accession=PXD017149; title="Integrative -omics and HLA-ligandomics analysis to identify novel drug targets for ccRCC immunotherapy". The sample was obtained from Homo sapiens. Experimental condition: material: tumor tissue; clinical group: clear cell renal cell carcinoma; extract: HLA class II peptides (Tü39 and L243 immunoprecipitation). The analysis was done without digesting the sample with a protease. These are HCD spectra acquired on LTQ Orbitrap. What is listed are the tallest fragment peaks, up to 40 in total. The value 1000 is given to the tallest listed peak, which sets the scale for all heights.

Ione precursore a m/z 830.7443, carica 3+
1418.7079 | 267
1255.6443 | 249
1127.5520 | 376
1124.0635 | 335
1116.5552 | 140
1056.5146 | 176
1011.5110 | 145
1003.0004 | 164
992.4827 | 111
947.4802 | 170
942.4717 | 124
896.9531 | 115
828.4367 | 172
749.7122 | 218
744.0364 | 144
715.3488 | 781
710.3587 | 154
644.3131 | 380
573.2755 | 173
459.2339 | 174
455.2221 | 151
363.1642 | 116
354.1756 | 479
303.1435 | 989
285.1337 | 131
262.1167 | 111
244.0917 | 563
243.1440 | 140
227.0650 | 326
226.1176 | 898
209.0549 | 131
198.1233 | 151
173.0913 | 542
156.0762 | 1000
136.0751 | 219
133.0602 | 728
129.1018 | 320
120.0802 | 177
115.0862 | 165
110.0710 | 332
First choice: DQPQQTFNIYKANNIAANGVFH (confident)
Precursor error: +0.9 ppm
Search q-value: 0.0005
Protein match: Stabilin-1 (STAB1, Q9NY15)
Protein positions: 467-488
Organism: Homo sapiens
Order not fixed by the main ion series: D1-Q2, P3-Q4, F7-I9, G19-V20
Fragment matches:
- 156.0762: y1
- 303.1435: y2
- 459.2339: y4
- 573.2755: y5
- 644.3131: y6
- 715.3488: y7
- 828.4367: y8
- 942.4717: y9
- 1056.5146: y10
- 1127.5520: y11
- 1255.6443: y12
- 1418.7079: y13
- 896.9531: y16(2+)
- 947.4802: y17(2+)
- 1011.5110: y18(2+)
- 1124.0635: y20(2+)
- 749.7122: y20(3+)
- 244.0917: b2
- 285.1337: y2-H2O
- 1003.0004: y18-NH3(2+)
- 227.0650: b2-NH3
- 198.1233: int(QP-CO)
- 226.1176: int(QP)
- 262.1167: int(FN)
- 354.1756: int(QPQ)
- 363.1642: int(TFN)
- 455.2221: int(PQQT)
- 110.0710: immonium H
- 120.0802: immonium F
- 136.0751: immonium Y